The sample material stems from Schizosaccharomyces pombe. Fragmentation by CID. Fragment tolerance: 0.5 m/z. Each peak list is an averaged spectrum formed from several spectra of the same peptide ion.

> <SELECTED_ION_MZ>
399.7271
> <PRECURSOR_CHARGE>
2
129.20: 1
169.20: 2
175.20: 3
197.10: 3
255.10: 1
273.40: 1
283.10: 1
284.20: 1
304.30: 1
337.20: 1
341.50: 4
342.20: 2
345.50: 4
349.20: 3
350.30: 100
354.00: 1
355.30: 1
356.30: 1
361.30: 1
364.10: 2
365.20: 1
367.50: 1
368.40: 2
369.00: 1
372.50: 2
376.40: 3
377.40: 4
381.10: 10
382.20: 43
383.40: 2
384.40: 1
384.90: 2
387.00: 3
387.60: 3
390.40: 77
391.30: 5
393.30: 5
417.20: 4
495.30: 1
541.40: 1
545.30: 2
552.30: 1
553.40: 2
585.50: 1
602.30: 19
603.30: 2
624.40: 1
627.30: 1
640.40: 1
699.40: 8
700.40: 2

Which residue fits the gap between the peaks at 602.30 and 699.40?
Observed 97.10, residue mass 97.05, matched to proline (P).

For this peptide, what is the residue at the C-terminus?
Residue: arginine (R).

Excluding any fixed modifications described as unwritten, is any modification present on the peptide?
No.

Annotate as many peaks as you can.
175.20 is y1, 417.20 is y3, 602.30 is y5, 699.40 is y6, 350.30 is y6++, 197.10 is b2, 382.20 is b4, 169.20 is a2, 390.40 is p-H2O++, 383.40 is b4 isotope, 603.30 is y5 isotope, 700.40 is y6 isotope

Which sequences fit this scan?
VPGQLER
ID confidence: very strong, 99%

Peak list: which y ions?
y1, y3, y5 and y6.